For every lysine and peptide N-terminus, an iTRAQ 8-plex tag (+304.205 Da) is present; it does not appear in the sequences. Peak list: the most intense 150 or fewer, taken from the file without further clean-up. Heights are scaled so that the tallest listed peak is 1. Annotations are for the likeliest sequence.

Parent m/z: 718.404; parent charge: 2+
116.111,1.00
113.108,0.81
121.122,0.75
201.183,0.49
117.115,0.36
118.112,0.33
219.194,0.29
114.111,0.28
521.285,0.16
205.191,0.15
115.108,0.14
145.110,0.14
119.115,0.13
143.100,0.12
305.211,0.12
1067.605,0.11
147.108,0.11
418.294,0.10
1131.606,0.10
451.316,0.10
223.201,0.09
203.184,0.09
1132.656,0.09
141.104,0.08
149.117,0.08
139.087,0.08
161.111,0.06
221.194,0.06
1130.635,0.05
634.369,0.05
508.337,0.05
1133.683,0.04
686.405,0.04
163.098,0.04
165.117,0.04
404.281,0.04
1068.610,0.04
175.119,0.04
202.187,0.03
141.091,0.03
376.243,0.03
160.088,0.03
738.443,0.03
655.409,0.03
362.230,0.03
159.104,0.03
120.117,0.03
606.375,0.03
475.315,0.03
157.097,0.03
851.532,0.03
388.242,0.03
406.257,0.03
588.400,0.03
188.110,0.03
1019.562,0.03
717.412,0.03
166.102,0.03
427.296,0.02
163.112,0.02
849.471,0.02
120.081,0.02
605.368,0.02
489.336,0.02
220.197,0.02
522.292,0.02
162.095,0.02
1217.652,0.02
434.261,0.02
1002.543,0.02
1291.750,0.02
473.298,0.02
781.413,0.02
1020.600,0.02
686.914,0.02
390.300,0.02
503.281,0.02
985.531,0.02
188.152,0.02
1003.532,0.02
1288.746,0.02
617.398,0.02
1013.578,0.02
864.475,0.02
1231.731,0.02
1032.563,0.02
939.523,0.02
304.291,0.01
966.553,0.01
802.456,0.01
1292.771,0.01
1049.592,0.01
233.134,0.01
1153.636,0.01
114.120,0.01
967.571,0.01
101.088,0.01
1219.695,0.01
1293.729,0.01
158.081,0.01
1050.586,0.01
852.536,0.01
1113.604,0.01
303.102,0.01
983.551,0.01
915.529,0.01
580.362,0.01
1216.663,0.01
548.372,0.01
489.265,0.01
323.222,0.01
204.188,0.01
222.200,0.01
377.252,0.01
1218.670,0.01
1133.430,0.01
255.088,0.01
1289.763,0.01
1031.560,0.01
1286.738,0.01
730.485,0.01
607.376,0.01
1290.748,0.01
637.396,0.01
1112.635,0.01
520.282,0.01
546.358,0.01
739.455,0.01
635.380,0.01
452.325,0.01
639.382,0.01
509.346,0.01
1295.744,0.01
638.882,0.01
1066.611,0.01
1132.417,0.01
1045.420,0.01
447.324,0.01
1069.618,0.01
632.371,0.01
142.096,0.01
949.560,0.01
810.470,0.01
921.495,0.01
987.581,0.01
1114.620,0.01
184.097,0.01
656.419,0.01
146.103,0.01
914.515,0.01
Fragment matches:
| m/z | ion |
|---|---|
| 451.316 | y1 +K |
| 508.337 | y2 +G |
| 655.409 | y3 +F |
| 802.456 | y4 +M[Oxidation] |
| 915.529 | y5 +I |
| 406.257 | b1 +T |
| 521.285 | b2 +D |
| 634.369 | b3 +I |
| 781.413 | b4 +M[Oxidation] |
| 637.396 | y3-H2O |
| 738.443 | y4-CH4SO |
| 851.532 | y5-CH4SO |
| 966.553 | y6-CH4SO |
| 503.281 | b2-H2O |
| 864.475 | b5-CH4SO |
| 921.495 | b6-CH4SO |
| 606.375 | a3 |
| 686.405 | p-CH4SO++ |
| 305.211 | tag ion |
| 113.108 | reporter ion |
| 114.111 | reporter ion |
| 114.120 | reporter ion |
| 115.108 | reporter ion |
| 116.111 | reporter ion |
| 117.115 | reporter ion |
| 118.112 | reporter ion |
| 119.115 | reporter ion |
| 120.117 | reporter ion |
| 121.122 | reporter ion |
| 509.346 | y2 iso1 |
| 522.292 | b2 iso1 |
| 607.376 | a3 iso1 |
| 852.536 | y5-CH4SO iso1 |
Putative IDs: {"TDIM[Oxidation]FGK": "90%"}
Intensity explained: 55%; Bond coverage: 6 of 6

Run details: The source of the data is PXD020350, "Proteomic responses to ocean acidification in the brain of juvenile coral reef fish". Origin (species): Acanthochromis polyacanthus. Sample details: material: whole brain; time: juvenile, 5 weeks old; extract: protein, tryptic peptides, SCX fractionated; mixed channels: control and elevated CO2 (short-term, long-term, inter-generational) for sensitive and tolerant parental phenotypes. Protease used: trypsin. The instrument in this experiment was Q Exactive HF.